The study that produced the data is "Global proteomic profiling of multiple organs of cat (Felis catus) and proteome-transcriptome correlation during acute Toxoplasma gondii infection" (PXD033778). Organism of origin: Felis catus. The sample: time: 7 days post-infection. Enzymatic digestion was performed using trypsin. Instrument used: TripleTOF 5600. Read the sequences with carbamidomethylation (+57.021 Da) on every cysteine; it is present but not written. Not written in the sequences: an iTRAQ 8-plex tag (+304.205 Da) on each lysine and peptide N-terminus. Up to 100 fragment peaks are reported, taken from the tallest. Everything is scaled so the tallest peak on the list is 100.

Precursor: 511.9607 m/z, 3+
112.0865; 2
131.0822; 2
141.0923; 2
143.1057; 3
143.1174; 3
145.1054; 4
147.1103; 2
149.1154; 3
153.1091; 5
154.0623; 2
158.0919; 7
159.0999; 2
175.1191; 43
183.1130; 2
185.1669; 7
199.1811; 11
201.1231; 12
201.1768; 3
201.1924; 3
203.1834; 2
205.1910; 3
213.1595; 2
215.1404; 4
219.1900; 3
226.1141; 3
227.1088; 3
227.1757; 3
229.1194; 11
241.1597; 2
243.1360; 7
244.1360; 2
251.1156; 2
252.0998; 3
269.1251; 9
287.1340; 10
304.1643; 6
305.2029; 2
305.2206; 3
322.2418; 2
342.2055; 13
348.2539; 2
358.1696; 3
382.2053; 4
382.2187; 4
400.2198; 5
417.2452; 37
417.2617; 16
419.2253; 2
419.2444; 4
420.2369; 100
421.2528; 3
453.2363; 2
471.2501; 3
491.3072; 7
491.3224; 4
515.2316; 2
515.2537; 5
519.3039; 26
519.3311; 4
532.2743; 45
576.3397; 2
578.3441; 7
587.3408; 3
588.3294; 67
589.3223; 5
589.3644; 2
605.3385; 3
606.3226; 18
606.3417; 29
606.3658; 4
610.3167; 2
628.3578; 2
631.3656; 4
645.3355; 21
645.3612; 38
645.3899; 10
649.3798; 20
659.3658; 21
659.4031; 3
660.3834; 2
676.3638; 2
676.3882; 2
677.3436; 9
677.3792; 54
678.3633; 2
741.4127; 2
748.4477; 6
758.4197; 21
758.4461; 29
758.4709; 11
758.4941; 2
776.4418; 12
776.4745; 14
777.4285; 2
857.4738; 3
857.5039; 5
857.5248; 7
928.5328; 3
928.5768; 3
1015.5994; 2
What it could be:
* DVSAVLIDLER | secure
Elemental formula: C60[13C]7H116N17[15N]O22
Monoisotopic mass: 1532.8717 Da
Protein match: Adenosine deaminase RNA specific (ADAR, A0ABI7YZ95)
Taxon: Felis catus
Residues the ladder does not order: none
Matched peaks: b1 420.2369; b3-H2O 588.3294; b4 677.3792; y4 532.2743; y1 175.1191; y5 645.3612; y3 417.2452; b3 606.3417; y6 758.4461; b2 519.3039; b4-H2O 659.3658; a4 649.3798; int(LID) 342.2055; int(ID-CO) 201.1231; b5 776.4418; int(ID) 229.1194; int(LI-CO) 199.1811; y2-NH3 287.1340; y1-NH3 158.0919; a3 578.3441; int(VL-CO) 185.1669; int(LE) 243.1360; a2 491.3072; y2 304.1643; a5 748.4477; y4-NH3 515.2537; y7 857.5039; y3-NH3 400.2198; int(LE-CO) 215.1404; y8 928.5328; int(LI) 227.1757; int(VL) 213.1595; imm. R-NH3 112.0865; y6-NH3 741.4127